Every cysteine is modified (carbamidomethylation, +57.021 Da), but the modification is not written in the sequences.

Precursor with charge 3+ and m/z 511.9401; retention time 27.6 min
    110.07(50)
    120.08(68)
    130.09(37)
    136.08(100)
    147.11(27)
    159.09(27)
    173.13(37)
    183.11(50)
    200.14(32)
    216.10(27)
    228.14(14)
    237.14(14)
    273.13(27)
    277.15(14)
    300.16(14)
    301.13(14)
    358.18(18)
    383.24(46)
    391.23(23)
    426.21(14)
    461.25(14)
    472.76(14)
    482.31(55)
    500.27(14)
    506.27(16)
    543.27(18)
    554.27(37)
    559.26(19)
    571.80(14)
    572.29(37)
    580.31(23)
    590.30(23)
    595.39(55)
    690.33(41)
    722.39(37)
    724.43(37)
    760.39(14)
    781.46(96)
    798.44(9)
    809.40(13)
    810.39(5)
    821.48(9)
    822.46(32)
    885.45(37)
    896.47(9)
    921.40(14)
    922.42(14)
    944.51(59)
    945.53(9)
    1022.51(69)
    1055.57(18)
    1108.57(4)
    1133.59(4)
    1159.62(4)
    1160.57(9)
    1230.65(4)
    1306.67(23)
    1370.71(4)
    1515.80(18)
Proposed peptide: QVFSQYGELVHVK
How sure: 99%
Mods: none; Elemental formula: C71H108N18O20; Calculated mass: 1532.7987 Da; Share of listed intensity explained: 59%; Cleavages seen: 9 of 12; Measured neutral mass: 1532.798 Da; Residues whose order the peaks leave open: Q1-V2, S4-Q5, H11-V12
Assignments: 147.11 -> y(1) | 383.24 -> y(3) | 482.31 -> y(4) | 595.39 -> y(5) | 724.43 -> y(6) | 781.46 -> y(7) | 391.23 -> y(7)(2+) | 944.51 -> y(8) | 472.76 -> y(8)(2+) | 1159.62 -> y(10) | 580.31 -> y(10)(2+) | 1306.67 -> y(11) | 228.14 -> b(2) | 590.30 -> b(5) | 810.39 -> b(7) | 130.09 -> y(1)-NH3 | 1055.57 -> y(9)-NH3 | 571.80 -> y(10)-NH3(2+) | 358.18 -> b(3)-NH3 | 572.29 -> b(5)-H2O | 921.40 -> b(8)-H2O | 200.14 -> a(2) | 506.27 -> precursor-NH3(3+) | 216.10 -> internal-SQ | 110.07 -> imm H | 120.08 -> imm F | 136.08 -> imm Y

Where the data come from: Species of origin: Cicer arietinum. The sample was digested using trypsin. Instrument for these spectra: TripleTOF 6600.